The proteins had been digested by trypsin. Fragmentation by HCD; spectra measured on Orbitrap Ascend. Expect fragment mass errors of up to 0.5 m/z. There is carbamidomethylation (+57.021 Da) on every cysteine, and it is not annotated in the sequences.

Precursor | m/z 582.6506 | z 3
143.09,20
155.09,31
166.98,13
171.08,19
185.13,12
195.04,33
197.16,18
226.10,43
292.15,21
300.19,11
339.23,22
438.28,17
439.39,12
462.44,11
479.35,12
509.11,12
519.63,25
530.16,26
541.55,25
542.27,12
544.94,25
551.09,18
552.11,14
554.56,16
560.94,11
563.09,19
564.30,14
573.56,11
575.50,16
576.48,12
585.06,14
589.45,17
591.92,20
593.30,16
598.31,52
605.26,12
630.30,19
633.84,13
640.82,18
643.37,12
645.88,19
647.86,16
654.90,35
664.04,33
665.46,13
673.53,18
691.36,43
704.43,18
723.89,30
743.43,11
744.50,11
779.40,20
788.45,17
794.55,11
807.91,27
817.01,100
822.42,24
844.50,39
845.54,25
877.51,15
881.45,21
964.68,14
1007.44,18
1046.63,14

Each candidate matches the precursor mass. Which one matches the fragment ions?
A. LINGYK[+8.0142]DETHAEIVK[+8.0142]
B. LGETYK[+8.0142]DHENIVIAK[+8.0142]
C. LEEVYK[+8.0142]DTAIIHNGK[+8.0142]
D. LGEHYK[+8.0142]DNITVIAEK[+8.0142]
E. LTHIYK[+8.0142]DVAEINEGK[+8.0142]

(B)

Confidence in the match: almost certain
Assignments:
817.01 y14++
598.31 b10++
226.10 y2
654.90 b11++
155.09 y1
723.89 y12++
541.55 b9++
339.23 y3
591.92 y10++
143.09 a2
171.08 b2
704.43 b12++
673.53 y11++
788.45 y13++
438.28 y4
1046.63 y9
665.46 y6
300.19 b3
794.55 y7